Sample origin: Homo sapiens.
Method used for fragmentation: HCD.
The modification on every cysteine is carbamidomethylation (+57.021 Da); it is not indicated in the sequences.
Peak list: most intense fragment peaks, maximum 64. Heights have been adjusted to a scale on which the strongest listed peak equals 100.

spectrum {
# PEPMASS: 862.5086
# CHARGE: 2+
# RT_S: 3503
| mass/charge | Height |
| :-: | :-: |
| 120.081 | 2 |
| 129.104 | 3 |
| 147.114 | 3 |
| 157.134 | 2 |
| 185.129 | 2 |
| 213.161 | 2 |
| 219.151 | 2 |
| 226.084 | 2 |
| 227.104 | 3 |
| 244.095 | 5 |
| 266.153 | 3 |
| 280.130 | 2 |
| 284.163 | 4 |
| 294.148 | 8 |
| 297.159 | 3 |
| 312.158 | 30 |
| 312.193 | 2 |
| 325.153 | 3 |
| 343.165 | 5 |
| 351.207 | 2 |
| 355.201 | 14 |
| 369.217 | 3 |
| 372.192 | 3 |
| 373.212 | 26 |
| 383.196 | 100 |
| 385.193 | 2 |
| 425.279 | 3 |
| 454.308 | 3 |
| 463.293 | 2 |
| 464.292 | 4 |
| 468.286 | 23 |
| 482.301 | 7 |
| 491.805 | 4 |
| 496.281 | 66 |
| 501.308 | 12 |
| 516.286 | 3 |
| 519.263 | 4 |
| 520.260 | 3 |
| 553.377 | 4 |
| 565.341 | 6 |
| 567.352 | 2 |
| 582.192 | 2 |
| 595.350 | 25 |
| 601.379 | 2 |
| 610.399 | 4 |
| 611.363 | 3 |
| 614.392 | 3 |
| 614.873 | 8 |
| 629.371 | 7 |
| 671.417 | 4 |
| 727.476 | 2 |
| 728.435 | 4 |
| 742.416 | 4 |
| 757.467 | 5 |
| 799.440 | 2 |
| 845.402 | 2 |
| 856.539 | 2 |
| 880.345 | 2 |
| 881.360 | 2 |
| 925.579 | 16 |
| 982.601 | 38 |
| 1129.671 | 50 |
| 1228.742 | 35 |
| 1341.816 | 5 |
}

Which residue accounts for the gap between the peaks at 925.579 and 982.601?
A gap of 57.022 fits glycine (G), residue mass 57.021.

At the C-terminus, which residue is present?
K = lysine.

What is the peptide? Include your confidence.
[Gln->pyro-Glu]-QSIAIVFGPTLLKPEK (high, 99%)

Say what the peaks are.
imm. F = 120.081, y1-18 = 129.104, y1 = 147.114, internal-IA-28 = 157.134, internal-IA = 185.129, internal-IV = 213.161, internal-PE = 227.104, a3 = 284.163, b3-18 = 294.148, b3 = 312.158, internal-PTL = 312.193, y3-18 = 355.201, internal-GPTL = 369.217, y3 = 373.212, b4 = 383.196, internal-PTLL = 425.279, y8^2 = 463.293, a5 = 468.286, y9^2 = 491.805, b5 = 496.281, y4 = 501.308, internal-PTLLK = 553.377, y10^2 = 565.341, a6 = 567.352, b6 = 595.350, y5 = 614.392, y11^2 = 614.873, y12^2 = 671.417, y6 = 727.476, b7 = 742.416, b8 = 799.440, y8 = 925.579, y9 = 982.601, y10 = 1129.671, y11 = 1228.742, y12 = 1341.816

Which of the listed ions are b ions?
b3, b4, b5, b6, b7 and b8.